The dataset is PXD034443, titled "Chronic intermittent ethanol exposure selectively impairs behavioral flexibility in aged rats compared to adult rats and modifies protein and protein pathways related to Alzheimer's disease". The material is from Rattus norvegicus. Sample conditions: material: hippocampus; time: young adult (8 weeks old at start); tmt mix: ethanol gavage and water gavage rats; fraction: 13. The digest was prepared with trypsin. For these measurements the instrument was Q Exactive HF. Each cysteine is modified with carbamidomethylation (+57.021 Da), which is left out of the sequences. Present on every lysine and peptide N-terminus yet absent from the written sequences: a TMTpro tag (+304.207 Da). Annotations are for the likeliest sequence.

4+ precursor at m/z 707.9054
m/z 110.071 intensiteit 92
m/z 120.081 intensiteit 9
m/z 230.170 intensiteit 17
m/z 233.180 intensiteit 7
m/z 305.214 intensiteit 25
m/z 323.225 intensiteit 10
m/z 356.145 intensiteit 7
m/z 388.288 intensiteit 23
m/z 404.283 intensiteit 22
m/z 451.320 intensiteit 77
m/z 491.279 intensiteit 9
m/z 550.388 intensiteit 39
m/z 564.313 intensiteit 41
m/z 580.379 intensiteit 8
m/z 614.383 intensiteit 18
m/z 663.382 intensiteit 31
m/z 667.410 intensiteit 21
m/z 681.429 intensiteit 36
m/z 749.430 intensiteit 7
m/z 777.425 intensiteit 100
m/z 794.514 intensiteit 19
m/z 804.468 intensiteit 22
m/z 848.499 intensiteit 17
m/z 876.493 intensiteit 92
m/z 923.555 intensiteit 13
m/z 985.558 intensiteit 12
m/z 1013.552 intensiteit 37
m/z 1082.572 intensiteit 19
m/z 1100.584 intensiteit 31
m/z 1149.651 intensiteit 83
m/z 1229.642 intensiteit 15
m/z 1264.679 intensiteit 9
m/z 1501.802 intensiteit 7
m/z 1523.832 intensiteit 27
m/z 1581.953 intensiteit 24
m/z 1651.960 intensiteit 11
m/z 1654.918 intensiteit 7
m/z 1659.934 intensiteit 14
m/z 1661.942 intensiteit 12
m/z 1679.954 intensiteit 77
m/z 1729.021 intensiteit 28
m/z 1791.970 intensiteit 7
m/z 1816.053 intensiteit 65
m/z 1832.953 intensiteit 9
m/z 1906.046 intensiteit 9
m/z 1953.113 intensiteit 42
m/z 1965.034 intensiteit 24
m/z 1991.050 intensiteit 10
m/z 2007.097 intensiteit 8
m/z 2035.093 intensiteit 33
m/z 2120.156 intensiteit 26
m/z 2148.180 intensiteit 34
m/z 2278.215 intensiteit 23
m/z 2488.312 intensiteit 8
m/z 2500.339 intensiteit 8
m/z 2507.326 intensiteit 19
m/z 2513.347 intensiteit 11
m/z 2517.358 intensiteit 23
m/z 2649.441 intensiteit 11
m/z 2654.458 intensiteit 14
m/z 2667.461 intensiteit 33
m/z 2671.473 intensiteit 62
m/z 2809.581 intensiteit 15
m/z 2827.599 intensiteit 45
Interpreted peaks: y1 +K = 451.32, y2 +V = 550.39, y3 +M = 681.43, y4 +L = 794.51, y5 +E = 923.56, y7 +PE = 1149.65, y8 +K = 1581.95, y9 +F = 1729.02, y10 +S = 1816.05, y11 +H = 1953.11, b1 +V = 404.28, b2 +C = 564.31, b3 +V = 663.38, b4 +N = 777.43, b5 +V = 876.49, b6 +H = 1013.55, b7 +S = 1100.58, b9 +FK = 1679.95, b11 +PE = 1906.05, b12 +E = 2035.09, b13 +L = 2148.18, b7-H2O = 1082.57, b8-H2O = 1229.64, b9-H2O = 1661.94, a4 = 749.43, a5 = 848.50, a6 = 985.56, a9 = 1651.96, a12 = 2007.10, int PEE = 356.15, int FK = 580.38, int SFK = 667.41, int HSFK = 804.47, immonium H = 110.07, immonium F = 120.08, intact tag = 305.21
Possible sequences:
#1 VCVNVHSFKPEELMVK, 0.99
Elemental formula: C109[13C]21H213N25[15N]6O33S2
Theoretical neutral mass: 2827.5910 Da
Precursor error: +0.5 ppm
Intensity explained: 71%
Cleavages seen: 14 of 15
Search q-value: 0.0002
Source protein: Heat shock protein beta-8 (Hspb8, Q9EPX0)
Precursor neutral mass: 2827.592 Da